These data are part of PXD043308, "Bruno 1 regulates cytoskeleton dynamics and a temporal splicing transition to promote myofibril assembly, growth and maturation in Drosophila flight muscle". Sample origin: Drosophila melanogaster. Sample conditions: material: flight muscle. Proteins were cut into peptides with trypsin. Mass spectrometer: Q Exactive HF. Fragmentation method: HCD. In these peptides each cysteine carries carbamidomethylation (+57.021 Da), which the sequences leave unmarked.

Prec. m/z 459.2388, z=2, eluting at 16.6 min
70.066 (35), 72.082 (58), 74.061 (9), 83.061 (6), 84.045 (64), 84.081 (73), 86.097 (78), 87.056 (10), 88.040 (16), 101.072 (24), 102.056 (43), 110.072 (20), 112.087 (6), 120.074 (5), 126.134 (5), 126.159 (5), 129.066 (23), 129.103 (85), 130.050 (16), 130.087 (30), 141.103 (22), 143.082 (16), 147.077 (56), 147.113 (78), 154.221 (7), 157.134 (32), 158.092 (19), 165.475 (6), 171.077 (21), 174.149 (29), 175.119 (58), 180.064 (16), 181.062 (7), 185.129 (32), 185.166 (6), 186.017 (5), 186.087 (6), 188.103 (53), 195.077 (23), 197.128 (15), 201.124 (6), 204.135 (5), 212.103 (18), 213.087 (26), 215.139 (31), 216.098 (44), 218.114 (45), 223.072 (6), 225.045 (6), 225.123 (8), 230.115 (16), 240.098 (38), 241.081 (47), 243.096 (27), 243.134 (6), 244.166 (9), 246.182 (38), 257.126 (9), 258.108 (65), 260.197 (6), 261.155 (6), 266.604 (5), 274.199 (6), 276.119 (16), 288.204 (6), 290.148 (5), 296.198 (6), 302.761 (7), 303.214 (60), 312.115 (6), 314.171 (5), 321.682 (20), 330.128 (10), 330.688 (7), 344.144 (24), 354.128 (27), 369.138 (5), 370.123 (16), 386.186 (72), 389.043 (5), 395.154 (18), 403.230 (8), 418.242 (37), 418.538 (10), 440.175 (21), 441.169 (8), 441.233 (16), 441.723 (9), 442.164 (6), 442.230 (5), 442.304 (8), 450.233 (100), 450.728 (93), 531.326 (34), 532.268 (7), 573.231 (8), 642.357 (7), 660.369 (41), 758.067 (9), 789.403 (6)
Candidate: QEELDRK, 98%
Mods: none | Formula: C37H64N12O15 | Monoisotopic mass: 916.4614 Da | Mass error: +1.8 ppm | Intensity explained: 49% | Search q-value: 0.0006 | Precursor neutral mass: 916.463 Da | Order not shown by the fragments: Q1-E2
Peak annotations: y1 147.113 | y2 303.214 | y3 418.242 | y4 531.326 | y5 660.369 | y5++ 330.688 | b2 258.108 | b6++ 386.186 | y1-H2O 129.103 | y1-NH3 130.087 | y5-H2O 642.357 | y5-H2O++ 321.682 | b2-H2O 240.098 | b2-NH3 241.081 | b3-H2O 369.138 | b3-NH3 370.123 | a1 101.072 | a2 230.115 | precursor-H2O++ 450.233 | precursor-NH3++ 450.728 | immonium E-H2O 84.045 | immonium K-NH3 84.081 | immonium L/I 86.097 | immonium D 88.040 | immonium E 102.056 | immonium R-NH3 112.087